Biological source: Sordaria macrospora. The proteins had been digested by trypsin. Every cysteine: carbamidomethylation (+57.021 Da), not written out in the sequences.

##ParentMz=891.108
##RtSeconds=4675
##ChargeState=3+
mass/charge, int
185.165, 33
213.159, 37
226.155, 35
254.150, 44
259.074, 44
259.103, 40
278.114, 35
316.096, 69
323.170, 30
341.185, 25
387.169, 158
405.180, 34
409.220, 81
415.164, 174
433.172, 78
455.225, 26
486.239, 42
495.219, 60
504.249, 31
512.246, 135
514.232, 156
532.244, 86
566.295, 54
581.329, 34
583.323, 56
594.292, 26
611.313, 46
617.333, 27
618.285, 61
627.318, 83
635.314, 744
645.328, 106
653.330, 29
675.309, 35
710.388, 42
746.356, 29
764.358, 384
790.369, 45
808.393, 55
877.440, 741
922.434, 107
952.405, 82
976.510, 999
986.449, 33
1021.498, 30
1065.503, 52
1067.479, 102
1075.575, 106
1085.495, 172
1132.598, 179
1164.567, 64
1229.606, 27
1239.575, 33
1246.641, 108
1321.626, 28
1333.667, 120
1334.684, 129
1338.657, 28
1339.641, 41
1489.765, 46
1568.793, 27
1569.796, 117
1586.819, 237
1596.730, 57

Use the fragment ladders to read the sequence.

Precursor neutral mass is 2670.302 Da (m/z 891.108, charge state 3+).

y ladder, read from the C-terminal end, beginning with water plus a proton (19.018):
y? 409.220: +390.202 = residues not identified by this step
y? 635.314: +226.094 = possibly E + P
y? 764.358: +129.044 = E
y? 877.440: +113.082 = L/I
y? 976.510: +99.070 = V
y? 1075.575: +99.065 = V
y? 1132.598: +57.023 = G
y? 1246.641: +114.043 = N
y? 1333.667: +87.026 = S
y? 1489.765: +156.098 = possibly R, or G + V
y? 1586.819: +97.054 = P
Beyond the last y ion, up to the whole peptide (MH+): 1084.49 = residues not identified by this step

The b ions, taken from the N-terminus, build up from a proton (1.007):
b? 433.172: +432.165 = residues not identified by this step
b? 532.244: +99.072 = V
b? 645.328: +113.084 = L/I
b? 808.393: +163.065 = Y
b? 922.434: +114.041 = N
b? 1085.495: +163.061 = Y
b? 1239.575: +154.080 = possibly G + P
b? 1596.730: +357.155 = residues not identified by this step

From b 1239.575, y 1489.765 and the neutral mass: 57.02 = G
From b 1239.575, y 1333.667 and the neutral mass: 99.07 = V

Sequence with mass gaps: <gap 432.165>VLYNYPGVSNGVVLE<gap 226.094><gap 390.202>. L is written for L/I.

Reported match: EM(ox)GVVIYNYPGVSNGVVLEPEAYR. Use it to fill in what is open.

- EM(ox)GV: calculated 432.168, observed 432.165
- PE: calculated 226.095, observed 226.094
- AYR: calculated 390.202, observed 390.202
Whole peptide: calculated 2670.300 Da, measured 2670.302.

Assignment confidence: very high
Labelled peaks:
185.165 internal VI-CO
213.159 internal VI
254.150 internal PGV
259.074 b2-H2O
259.103 internal SNG
278.114 internal YN
316.096 b3-H2O
405.180 a4
409.220 y3
415.164 b4-H2O
433.172 b4
455.225 internal PGVSN
504.249 a5
512.246 internal PGVSNG
514.232 b5-H2O
532.244 b5
581.329 b6-CH4SO
617.333 a6
618.285 y5-NH3
627.318 b6-H2O
635.314 y5
645.328 b6
764.358 y6
808.393 b7
877.440 y7
922.434 b8
976.510 y8
1021.498 b9-CH4SO
1067.479 b9-H2O
1075.575 y9
1085.495 b9
1132.598 y10
1229.606 y11-NH3
1239.575 b11
1246.641 y11
1321.626 b12-NH3
1333.667 y12
1489.765 y14
1568.793 y15-H2O
1569.796 y15-NH3
1586.819 y15
1596.730 b15